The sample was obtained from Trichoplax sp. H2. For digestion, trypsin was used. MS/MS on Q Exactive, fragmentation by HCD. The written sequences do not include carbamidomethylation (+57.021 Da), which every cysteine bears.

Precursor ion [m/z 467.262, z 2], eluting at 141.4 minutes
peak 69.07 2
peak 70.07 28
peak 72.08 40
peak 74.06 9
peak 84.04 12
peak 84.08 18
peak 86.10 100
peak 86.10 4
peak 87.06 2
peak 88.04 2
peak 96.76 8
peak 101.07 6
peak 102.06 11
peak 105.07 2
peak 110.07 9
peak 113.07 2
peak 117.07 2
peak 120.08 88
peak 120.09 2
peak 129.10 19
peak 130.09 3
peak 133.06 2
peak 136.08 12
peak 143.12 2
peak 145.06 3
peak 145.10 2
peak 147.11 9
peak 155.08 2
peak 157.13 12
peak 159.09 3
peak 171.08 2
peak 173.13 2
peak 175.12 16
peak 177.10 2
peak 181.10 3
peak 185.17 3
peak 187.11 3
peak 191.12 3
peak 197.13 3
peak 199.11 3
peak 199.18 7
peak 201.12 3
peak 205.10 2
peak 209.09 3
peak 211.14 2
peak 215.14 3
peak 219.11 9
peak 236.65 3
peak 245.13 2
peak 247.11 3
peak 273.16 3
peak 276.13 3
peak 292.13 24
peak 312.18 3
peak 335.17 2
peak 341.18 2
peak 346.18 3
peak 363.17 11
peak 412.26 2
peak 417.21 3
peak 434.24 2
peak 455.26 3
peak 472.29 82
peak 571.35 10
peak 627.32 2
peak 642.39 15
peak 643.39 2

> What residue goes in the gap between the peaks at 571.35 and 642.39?
The residue mass of alanine (A) is 71.04, which matches the gap of 71.04.

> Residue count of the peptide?
Residues: 9.

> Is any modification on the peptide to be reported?
Nope.

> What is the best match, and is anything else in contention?
SGFAVPISR
Certainty: secure, 99%

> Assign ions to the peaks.
175.12 y1, 472.29 y4, 236.65 y4(2+), 571.35 y5, 642.39 y6, 145.06 b2, 292.13 b3, 363.17 b4, 245.13 y2-NH3, 455.26 y4-NH3, 117.07 a2, 335.17 a4, 173.13 internal IS-CO, 177.10 internal GF-CO, 191.12 internal FA-CO, 197.13 internal VP, 201.12 internal IS, 205.10 internal GF, 211.14 internal PI, 219.11 internal FA, 276.13 internal GFA, 70.07 imm(P), 72.08 imm(V), 86.10 imm(L/I), 120.08 imm(F)

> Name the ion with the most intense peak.
The ion at m/z 86.10 is imm(L/I), corresponding to the immonium ion of leucine or isoleucine.